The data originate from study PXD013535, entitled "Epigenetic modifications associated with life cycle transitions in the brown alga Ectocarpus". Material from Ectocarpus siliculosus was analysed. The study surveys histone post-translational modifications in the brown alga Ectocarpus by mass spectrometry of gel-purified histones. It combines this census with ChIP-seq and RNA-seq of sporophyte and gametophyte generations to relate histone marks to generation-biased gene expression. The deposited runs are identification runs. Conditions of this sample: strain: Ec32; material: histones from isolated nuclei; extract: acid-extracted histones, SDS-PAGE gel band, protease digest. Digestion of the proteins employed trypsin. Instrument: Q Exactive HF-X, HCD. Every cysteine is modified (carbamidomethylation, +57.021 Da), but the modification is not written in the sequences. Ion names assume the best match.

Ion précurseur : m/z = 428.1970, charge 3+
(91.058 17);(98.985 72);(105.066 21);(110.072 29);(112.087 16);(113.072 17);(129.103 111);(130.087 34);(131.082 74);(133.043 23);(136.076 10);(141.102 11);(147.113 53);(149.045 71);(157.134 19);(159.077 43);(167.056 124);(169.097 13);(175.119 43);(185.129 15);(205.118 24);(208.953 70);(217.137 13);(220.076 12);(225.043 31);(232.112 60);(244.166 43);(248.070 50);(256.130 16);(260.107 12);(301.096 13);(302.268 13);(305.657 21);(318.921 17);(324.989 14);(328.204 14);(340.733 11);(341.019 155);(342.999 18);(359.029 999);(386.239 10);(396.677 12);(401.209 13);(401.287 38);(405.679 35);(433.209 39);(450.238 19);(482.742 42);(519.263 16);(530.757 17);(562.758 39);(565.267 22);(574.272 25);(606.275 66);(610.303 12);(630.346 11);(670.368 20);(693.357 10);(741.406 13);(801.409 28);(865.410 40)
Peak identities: 147.113 [y1+], 450.238 [y4+], 565.267 [y5+], 693.357 [y6+], 865.410 [y8+], 433.209 [y8++], 482.742 [y9++], 562.758 [y10++], 606.275 [y11++], 159.077 [b2+], 129.103 [y1-H2O+], 130.087 [y1-NH3+], 386.239 [y4-CH4SO+], 801.409 [y8-CH4SO+], 401.209 [y8-CH4SO++], 530.757 [y10-CH4SO++], 574.272 [y11-CH4SO++], 301.096 [b3-H2O+], 131.082 [a2+], 133.043 [immonium C(cam)]
Hits:
1) ASCVGDKDGM(+15.99)VK 0.99
Modified residues: oxidation on M10
Monoisotopic mass: 1281.5693 Da
Mass error: -0.1 ppm
Intensity explained: 24%
Cleavages seen: 8 of 11
Protein: Dihydrolipoyl dehydrogenase (GCSL, D8LBF4)
Position in protein: 423-434
Taxon: Ectocarpus siliculosus
Measured neutral mass: 1281.569 Da